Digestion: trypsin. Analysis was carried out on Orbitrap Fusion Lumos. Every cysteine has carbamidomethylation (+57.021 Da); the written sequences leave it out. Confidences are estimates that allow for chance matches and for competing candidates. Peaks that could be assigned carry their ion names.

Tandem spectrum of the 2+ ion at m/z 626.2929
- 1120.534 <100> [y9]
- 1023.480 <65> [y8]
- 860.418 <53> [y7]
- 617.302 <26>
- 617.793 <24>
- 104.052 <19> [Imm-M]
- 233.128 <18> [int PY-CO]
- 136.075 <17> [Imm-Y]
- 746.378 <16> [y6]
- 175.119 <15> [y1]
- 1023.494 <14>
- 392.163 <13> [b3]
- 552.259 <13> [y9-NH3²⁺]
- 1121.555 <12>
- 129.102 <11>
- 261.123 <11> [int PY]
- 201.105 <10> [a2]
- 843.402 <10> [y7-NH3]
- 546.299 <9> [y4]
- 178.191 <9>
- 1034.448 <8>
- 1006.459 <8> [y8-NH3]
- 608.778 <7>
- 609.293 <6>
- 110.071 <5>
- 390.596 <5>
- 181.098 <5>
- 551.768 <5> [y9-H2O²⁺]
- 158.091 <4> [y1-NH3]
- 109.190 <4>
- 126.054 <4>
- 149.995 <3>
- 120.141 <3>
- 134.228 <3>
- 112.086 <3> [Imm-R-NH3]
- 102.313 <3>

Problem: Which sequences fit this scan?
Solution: MPYNEAENKR
Match confidence: firm, 99%
Other candidates: none found

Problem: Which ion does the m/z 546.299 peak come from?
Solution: m/z 546.299, ion y4, the last 4 residues (ENKR), charge 1+.

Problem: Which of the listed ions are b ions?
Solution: b3.

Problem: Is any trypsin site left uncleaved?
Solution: The sequence shows 1: after K9.